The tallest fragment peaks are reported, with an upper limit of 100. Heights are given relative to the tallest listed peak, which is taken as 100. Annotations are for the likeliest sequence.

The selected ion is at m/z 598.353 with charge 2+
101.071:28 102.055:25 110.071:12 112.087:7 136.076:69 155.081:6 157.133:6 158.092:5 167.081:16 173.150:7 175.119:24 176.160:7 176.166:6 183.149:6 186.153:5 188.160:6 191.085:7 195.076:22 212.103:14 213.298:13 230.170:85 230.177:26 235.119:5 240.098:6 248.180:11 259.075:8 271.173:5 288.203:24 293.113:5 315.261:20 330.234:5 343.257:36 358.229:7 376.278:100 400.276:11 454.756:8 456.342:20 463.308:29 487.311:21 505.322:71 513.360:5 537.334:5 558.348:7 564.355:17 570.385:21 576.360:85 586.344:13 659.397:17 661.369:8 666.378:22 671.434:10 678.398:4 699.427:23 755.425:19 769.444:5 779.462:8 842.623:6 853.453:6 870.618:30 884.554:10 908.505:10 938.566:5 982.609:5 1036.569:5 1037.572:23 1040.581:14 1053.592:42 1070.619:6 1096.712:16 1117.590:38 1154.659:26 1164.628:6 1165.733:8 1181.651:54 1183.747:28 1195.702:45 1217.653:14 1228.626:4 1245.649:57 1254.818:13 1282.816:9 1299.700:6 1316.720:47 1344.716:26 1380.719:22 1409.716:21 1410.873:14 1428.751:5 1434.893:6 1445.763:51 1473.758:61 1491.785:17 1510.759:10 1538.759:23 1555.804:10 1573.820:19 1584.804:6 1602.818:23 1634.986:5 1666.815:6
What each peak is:
* 175.119 = y1 +R
* 288.203 = y2 +L
* 853.453 = y7
* 343.257 = b1 +[+229.1629]-L
* 400.276 = b2 +G
* 537.334 = b3 +H
* 666.378 = b4 +E
* 779.462 = b5 +L
* 908.505 = b6 +E
* 454.756 = b6++
* 158.092 = y1-NH3
* 271.173 = y2-NH3
* 315.261 = a1
* 1195.702 = p
* 102.055 = immonium E
* 110.071 = immonium H
* 112.087 = immonium R-NH3
* 230.170 = cleaved tag
Assignment: [+229.1629]-LGHELELR
Conf.: very likely
Monoisotopic mass: 1194.6924 Da
Explained intensity: 19%
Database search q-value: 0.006
Organism: Homo sapiens

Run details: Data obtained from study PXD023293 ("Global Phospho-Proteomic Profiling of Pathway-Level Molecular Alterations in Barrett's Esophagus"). The sample derives from Homo sapiens. Experimental condition: material: esophageal biopsy; multiplexed: Barrett's esophagus, paired adjacent normal and non-Barrett's control biopsies. Digested with trypsin. Instrument for these spectra: Q Exactive HF-X. Charge deconvolution was applied to those fragments whose charge was readable.